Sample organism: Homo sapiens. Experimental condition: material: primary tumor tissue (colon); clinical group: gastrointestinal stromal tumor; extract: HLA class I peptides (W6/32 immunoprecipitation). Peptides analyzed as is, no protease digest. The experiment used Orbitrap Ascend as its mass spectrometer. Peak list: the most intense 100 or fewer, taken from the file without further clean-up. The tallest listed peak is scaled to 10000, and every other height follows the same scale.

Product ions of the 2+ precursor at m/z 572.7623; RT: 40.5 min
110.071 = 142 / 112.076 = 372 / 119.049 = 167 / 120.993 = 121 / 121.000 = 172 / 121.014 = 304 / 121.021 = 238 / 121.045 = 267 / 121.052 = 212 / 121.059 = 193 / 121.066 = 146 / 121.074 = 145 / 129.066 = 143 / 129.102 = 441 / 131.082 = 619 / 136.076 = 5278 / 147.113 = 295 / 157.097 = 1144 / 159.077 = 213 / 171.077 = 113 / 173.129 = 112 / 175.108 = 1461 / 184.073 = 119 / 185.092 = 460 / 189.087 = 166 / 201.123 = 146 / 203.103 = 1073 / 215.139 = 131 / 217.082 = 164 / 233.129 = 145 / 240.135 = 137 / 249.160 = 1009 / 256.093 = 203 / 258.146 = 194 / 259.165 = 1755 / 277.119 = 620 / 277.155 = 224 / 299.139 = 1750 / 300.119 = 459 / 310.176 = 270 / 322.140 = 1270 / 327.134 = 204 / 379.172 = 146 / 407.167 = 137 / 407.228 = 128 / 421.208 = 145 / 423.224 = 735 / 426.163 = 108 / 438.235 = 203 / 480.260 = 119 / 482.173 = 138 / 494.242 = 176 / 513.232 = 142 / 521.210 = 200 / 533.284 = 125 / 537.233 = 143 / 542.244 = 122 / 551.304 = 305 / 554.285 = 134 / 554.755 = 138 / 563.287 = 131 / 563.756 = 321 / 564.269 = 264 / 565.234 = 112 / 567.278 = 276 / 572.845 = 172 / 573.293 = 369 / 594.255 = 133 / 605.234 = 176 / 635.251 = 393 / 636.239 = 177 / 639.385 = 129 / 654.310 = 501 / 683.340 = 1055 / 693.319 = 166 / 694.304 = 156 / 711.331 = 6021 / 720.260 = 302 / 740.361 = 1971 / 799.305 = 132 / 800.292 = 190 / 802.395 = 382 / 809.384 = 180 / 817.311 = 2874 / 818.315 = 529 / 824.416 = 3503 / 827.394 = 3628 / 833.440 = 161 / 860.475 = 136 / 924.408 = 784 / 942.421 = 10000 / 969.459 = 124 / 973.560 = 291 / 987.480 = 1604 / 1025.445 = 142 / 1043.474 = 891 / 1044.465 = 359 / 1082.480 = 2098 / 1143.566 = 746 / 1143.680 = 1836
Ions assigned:
  147.11 y1
  423.22 y3
  683.34 y5
  740.36 y6
  827.39 y7
  942.42 y8
  1043.47 y9
  203.10 b2
  129.10 y1-H2O
  258.15 y2-H2O
  809.38 y7-H2O
  924.41 y8-H2O
  513.23 y9-H2O^2
  185.09 b2-H2O
  300.12 b3-H2O
  175.11 a2
  563.76 prec-H2O^2
  189.09 internal TD-CO
  217.08 internal TD
  277.12 internal FE
  537.23 internal PYFE
  136.08 immonium Y
Peptide: TTDSGPYFEK [99%]
Monoisotopic mass: 1143.5084 Da
Precursor error: +1.4 ppm
Cleavages seen: 7 of 9
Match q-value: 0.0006
Source protein: Trinucleotide repeat-containing gene 6B protein (TNRC6B, Q9UPQ9)
Precursor neutral mass: 1143.510 Da
Order taken from the database: P6-Y7, F8-E9